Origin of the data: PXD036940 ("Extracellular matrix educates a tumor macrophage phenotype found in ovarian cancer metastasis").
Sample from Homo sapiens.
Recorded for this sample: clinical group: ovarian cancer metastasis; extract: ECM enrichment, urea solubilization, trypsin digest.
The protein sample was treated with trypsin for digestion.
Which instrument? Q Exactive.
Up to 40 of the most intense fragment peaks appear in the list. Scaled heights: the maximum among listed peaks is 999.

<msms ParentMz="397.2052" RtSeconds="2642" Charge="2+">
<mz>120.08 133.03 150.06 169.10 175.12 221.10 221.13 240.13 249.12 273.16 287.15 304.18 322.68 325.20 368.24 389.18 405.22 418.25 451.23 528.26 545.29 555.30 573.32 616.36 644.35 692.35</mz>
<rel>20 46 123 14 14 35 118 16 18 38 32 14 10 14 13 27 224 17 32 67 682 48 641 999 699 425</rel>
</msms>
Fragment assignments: 150.06 = y1 +M; 221.10 = y2 +A; 389.18 = y4 +PA; 545.29 = y5 +R; 692.35 = y6 +F; 249.12 = b2 +TF; 405.22 = b3 +R; 573.32 = b5 +PA; 644.35 = b6 +A; 322.68 = b6++; 528.26 = y5-NH3; 555.30 = b5-H2O; 221.13 = a2; 616.36 = a6; 169.10 = int. PA; 240.13 = int. PAA; 304.18 = int. FR; 325.20 = int. RPA; 120.08 = imm. F
Proposed peptide: TFRPAAM [99%]
Molecular formula: C35H56N10O9S
Precursor error: +0.8 ppm
Share of listed intensity explained: 96%
Backbone bonds with an ion: 5 of 6
Residues the ladder does not order: P4-A5